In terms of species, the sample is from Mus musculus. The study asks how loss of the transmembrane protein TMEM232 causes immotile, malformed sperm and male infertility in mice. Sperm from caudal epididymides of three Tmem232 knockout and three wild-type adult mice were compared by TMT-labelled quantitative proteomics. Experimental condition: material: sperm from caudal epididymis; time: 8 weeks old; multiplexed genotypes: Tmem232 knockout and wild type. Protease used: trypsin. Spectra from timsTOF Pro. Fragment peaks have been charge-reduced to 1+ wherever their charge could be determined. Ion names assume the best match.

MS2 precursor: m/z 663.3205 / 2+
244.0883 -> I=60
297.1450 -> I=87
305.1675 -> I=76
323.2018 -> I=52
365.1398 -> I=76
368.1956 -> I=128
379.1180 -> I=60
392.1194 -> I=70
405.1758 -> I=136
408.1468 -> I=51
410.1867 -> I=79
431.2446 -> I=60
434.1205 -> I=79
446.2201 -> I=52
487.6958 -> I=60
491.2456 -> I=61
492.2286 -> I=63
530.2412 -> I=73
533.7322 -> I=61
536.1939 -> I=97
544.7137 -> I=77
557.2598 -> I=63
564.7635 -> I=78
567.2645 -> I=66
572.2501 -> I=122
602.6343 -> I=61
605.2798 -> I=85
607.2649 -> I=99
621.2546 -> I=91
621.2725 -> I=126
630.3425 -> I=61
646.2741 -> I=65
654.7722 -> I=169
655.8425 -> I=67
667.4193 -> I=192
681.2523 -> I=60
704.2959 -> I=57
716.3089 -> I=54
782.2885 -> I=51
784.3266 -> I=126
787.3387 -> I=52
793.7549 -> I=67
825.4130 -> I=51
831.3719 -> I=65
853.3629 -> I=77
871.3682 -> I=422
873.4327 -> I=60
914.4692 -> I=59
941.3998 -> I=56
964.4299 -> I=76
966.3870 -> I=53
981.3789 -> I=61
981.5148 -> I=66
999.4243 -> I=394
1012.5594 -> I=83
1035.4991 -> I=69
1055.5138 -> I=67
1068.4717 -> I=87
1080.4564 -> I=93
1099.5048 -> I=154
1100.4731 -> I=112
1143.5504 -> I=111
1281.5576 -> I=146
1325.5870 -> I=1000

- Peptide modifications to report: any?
  No, nothing to report.

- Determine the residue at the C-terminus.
  The residue is lysine (K).

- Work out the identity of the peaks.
  y(4): 492.23
y(5) +E: 621.27
y(6) +Y: 784.33
y(7) +S: 871.37
y(8) +Q: 999.42
y(7)-H2O: 853.36

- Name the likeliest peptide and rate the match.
  NIVQSYEDTEK (probable)

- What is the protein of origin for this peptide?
  Testis anion transporter 1 (Slc26a8, Q8R0C3), residues 669 to 679.

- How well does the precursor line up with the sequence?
  Calc. m/z 663.3146, error +8.9 ppm.

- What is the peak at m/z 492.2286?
  m/z 492.2286: y(4), the last 4 residues (DTEK), charge 1+.

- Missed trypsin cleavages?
  Missed cleavages: none.